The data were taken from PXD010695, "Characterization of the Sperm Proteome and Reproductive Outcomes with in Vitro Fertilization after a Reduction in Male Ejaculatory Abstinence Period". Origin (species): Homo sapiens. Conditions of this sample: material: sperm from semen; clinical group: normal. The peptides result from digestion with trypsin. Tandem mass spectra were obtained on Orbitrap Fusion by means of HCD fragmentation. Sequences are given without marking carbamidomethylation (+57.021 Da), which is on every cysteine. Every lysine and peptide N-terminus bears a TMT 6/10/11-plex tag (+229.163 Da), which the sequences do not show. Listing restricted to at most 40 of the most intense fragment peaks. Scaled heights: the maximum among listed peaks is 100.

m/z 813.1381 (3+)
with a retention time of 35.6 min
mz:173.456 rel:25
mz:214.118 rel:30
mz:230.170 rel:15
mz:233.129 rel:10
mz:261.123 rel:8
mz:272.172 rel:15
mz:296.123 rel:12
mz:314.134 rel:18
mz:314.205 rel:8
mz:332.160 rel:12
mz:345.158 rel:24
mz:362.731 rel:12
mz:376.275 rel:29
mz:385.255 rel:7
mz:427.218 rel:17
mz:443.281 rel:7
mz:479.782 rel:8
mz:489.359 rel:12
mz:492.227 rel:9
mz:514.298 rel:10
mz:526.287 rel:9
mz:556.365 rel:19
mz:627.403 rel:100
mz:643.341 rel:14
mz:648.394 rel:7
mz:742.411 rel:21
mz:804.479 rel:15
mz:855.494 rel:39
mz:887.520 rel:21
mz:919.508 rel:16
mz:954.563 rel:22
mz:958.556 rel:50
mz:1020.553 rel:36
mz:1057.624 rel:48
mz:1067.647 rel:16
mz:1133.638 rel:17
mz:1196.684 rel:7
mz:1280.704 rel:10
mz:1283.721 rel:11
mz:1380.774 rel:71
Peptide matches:
* NVLAPYAVPSELVLVEEIPR (99%)
Chemical formula: C110[13C]4H186N25[15N]O32 | Monoisotopic mass: 2436.3831 Da | Precursor mass error: +3.8 ppm | Explained intensity: 69% | Backbone bonds with an ion: 16 of 19 | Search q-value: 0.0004 | Protein match: Malonate--CoA ligase ACSF3, mitochondrial (ACSF3, Q4G176) | Protein positions: 539-558 | Measured neutral mass: 2436.392 Da | Stretches of unproven order: N1-V2, P5-Y6, P19-R20
Peak identities:
627.403: b4
1380.774: y12
958.556: b7
1057.624: b8
855.494: y7
954.563: y8
742.411: y6
887.520: b6
556.365: b3
314.134: int(PSE)
427.218: int(PSEL)
1067.647: y9
272.172: y2
230.170: tag ion
643.341: y5
296.123: int(PSE-H2O)
332.160: int(APY)
1283.721: y11
233.129: int(PY-CO)
514.298: y4
526.287: int(PSELV)
261.123: int(PY)
385.255: y3
443.281: b2
1196.684: y10